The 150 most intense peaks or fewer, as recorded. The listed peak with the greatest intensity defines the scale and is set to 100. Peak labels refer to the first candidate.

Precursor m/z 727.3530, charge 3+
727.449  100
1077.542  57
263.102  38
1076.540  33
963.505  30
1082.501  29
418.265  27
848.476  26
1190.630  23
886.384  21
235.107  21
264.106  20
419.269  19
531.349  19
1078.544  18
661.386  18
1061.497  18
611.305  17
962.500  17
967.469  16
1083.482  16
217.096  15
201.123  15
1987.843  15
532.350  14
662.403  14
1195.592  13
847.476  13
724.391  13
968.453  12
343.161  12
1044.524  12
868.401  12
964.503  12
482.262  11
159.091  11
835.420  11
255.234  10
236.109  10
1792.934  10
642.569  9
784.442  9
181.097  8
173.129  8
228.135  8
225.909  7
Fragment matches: 482.262 (y4), 611.305 (y5 +E), 724.391 (y6 +I), 967.469 (y8 +DQ), 1082.501 (y9 +D), 1195.592 (y10 +L), 886.384 (b8), 835.420 (y7-NH3)
Peptide call: QNLQEASDVLDDQIESFTK
Chance of being right: 90%
Other possibilities: none close
Chemical formula: C92H146N24O37 | Calculated mass: 2179.0281 Da | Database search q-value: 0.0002 | Protein: DNA polymerase alpha subunit B (POL12, P38121) | Residues: 252-270 | Taxon: Saccharomyces cerevisiae | Residues the ladder does not order: Q1-D8, D12-Q13, S16-K19

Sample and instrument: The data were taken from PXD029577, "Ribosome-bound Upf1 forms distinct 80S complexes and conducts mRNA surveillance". Sample: Saccharomyces cerevisiae. Recorded for this sample: method: Orbitrap Fusion Lumos, C-terminal FLAG tag dataset. The protease here was trypsin.